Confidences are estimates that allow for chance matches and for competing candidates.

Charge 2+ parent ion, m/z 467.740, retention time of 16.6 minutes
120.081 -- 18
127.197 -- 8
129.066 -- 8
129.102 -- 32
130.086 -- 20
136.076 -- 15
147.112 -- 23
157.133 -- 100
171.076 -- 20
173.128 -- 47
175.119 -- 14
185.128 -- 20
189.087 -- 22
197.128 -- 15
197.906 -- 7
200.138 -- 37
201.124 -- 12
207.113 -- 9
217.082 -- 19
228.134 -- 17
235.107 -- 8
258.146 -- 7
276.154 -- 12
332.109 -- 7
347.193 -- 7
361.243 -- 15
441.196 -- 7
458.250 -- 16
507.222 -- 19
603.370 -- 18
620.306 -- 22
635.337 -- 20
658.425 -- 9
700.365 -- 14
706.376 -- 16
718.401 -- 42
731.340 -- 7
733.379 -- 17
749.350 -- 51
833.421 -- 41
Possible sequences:
- TDDLETIK | 95%
Modified residues: none | Explained intensity: 29% | Bond coverage: 5 of 7 | Measured neutral mass: 933.465 Da | Stretches of unproven order: L4-E5, T6-I7
Fragment matches: 129.102 (y1-H2O+), 130.086 (y1-NH3+), 147.112 (y1+), 189.087 (a2+), 217.082 (b2+), 332.109 (b3+), 361.243 (y3+), 603.370 (y5+), 718.401 (y6+), 833.421 (y7+)
Likely also present: ALELC(+57.02)AEK, charge 2, m/z 467.24; its peaks: 185.128 (b2+), 276.154 (y2+), 347.193 (y3+), 507.222 (y4+), 620.306 (y5+), 749.350 (y6+)

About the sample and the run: Proteolysis: trypsin. Fragmentation technique: HCD.